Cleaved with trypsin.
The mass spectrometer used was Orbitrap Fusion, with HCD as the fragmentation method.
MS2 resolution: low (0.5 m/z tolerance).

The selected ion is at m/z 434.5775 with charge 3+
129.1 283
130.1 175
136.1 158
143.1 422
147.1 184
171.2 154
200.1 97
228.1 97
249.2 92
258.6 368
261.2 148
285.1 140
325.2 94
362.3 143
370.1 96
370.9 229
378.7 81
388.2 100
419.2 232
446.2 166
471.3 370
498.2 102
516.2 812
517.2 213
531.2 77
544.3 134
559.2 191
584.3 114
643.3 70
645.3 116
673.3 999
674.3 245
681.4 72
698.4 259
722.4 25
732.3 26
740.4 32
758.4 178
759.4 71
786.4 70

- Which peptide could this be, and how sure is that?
  TRSTLNIPGTGGK (0.99)

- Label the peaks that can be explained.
  673.3 is b6 | 516.2 is y6 | 258.6 is y6²⁺ | 129.1 is y1-H2O | 674.3 is b6 iso1 | 419.2 is y5 | 517.2 is y6 iso1 | 559.2 is b5 | 147.1 is y1 | 446.2 is b4 | 261.2 is y3 | 786.4 is b7